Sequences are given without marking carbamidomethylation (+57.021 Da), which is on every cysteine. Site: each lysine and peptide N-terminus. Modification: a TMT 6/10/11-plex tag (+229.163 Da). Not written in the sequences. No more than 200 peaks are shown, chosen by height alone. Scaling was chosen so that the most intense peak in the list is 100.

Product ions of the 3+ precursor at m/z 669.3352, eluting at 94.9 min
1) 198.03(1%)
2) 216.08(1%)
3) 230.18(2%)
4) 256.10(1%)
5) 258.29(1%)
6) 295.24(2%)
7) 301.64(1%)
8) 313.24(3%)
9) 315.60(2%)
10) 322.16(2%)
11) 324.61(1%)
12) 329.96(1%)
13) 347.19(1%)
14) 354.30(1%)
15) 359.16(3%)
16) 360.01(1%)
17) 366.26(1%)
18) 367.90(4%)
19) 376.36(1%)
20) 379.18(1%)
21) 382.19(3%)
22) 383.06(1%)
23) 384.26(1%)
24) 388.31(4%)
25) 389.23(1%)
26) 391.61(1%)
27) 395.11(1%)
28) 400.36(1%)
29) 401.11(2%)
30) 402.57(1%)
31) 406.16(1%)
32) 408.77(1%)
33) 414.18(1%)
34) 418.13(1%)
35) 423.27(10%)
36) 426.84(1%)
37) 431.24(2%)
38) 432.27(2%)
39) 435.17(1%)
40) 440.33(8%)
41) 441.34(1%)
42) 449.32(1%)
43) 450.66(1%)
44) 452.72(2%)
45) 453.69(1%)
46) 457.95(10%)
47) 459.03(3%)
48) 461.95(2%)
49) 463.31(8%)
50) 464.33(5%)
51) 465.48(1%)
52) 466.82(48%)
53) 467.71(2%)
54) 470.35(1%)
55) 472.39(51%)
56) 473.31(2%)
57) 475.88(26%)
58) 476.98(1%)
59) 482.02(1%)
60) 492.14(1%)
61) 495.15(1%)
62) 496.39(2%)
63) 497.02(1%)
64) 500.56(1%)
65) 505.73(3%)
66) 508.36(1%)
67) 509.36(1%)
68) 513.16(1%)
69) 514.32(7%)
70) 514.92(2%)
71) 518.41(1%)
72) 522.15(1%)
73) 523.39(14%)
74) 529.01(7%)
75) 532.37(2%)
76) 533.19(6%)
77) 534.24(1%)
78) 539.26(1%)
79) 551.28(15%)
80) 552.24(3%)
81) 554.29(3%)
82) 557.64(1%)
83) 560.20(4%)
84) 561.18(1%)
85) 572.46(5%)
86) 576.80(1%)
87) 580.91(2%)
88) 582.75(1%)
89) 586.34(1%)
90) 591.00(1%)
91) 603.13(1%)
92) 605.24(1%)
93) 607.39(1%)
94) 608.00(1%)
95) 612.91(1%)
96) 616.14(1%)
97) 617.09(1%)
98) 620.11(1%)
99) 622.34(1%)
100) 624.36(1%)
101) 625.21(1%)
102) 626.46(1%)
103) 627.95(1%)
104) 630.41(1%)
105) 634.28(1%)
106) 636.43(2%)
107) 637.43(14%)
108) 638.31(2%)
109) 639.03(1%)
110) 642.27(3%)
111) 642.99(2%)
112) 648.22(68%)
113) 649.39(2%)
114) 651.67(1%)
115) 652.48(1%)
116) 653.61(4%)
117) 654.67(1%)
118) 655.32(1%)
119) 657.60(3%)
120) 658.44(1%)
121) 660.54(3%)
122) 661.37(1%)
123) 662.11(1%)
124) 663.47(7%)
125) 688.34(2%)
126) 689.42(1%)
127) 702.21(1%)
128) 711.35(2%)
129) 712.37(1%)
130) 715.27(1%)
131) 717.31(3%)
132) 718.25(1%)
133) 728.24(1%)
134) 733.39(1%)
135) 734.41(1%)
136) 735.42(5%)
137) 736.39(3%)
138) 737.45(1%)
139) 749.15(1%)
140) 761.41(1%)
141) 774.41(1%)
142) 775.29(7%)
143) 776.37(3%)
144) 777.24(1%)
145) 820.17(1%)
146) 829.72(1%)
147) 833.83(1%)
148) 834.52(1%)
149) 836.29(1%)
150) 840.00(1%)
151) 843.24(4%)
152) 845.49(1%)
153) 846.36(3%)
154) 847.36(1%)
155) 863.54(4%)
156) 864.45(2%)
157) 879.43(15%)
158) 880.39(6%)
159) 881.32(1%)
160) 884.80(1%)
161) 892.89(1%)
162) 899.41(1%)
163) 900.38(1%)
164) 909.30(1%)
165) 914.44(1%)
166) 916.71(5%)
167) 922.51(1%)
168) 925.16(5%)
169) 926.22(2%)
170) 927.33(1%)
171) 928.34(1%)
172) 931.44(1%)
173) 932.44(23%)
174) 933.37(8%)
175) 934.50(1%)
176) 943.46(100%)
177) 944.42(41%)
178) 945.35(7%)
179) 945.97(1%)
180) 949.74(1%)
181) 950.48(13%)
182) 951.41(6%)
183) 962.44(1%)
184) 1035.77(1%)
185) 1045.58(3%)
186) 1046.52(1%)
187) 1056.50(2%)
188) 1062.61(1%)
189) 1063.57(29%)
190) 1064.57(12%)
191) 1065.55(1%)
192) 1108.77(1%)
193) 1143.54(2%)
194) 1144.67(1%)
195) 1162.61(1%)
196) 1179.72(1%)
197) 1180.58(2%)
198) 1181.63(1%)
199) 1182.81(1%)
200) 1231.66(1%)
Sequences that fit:
#1 SFSPSQSLPASQTHM[Oxidation]R: 99%
Molecular formula: C82[13C]4H137N24[15N]O28S
Precursor mass error: -2.6 ppm
Backbone bonds with an ion: 10 of 15
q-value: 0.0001
Matched peaks: 560.20 y4+; 688.34 y5+; 775.29 y6+; 846.36 y7+; 943.46 y8+; 472.39 y8++; 1056.50 y9+; 529.01 y9++; 1143.54 y10+; 636.43 y11++; 551.28 b3+; 648.22 b4+; 735.42 b5+; 863.54 b6+; 950.48 b7+; 475.88 b7++; 1063.57 b8+; 532.37 b8++; 932.44 b7-H2O+; 1045.58 b8-H2O+; 523.39 b8-H2O++ or a3+; 552.24 b3+ M+1; 561.18 y4+ M+1; 649.39 b4+ M+1; 689.42 y5+ M+1; 736.39 b5+ M+1; 776.37 y6+ M+1; 847.36 y7+ M+1; 864.45 b6+ M+1; 944.42 y8+ M+1; 951.41 b7+ M+1; 1046.52 b8-H2O+ M+1; 1064.57 b8+ M+1; 1144.67 y10+ M+1

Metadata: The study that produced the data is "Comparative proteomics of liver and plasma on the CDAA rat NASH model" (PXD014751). Sample from Rattus norvegicus. Digestion was done with trypsin. MS2 spectra: CID, acquired on Orbitrap Fusion Lumos. Expect fragment mass errors of up to 0.5 m/z.